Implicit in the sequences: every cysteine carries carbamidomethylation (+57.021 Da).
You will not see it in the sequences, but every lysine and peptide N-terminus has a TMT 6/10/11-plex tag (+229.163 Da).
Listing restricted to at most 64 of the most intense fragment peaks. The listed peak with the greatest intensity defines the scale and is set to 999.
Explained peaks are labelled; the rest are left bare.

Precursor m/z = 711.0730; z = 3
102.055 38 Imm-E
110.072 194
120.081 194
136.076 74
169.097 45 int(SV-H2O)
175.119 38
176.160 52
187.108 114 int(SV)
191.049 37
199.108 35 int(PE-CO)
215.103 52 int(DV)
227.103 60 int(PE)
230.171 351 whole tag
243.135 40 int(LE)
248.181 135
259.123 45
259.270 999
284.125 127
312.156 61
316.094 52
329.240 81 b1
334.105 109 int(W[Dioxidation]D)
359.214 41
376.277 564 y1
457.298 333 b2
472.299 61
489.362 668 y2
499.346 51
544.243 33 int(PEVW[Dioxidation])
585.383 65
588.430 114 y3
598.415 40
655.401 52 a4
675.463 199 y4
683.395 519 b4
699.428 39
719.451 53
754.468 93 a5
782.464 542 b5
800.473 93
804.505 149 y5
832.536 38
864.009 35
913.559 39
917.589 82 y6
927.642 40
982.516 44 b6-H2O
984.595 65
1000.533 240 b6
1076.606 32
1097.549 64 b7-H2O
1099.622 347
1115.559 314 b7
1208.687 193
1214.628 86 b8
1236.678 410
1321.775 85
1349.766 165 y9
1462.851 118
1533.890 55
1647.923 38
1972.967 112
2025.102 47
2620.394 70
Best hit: VQPEVW[Dioxidation]DVLESVIK
Assignment confidence: probable
PTMs: dioxidation on W6 | Error: -0.3 ppm | Explained intensity: 55% | Bond coverage: 12 of 13 | Protein: DNA-directed RNA polymerase subunit beta' (rpoC, P37871) | Location: 393-406 | Neutral mass: 2130.197 Da | Stretches of unproven order: P3-E4

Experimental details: The sample was prepared from Bacillus subtilis PY79. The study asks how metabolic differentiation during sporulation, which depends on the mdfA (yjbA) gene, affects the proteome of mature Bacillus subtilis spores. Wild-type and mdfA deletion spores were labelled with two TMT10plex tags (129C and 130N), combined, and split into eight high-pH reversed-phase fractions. Sample details: strain: PY79; material: mature spores; extract: high pH reversed-phase peptide fraction; fraction: 5. Enzymatic digestion was performed using trypsin. Measured on Orbitrap Fusion.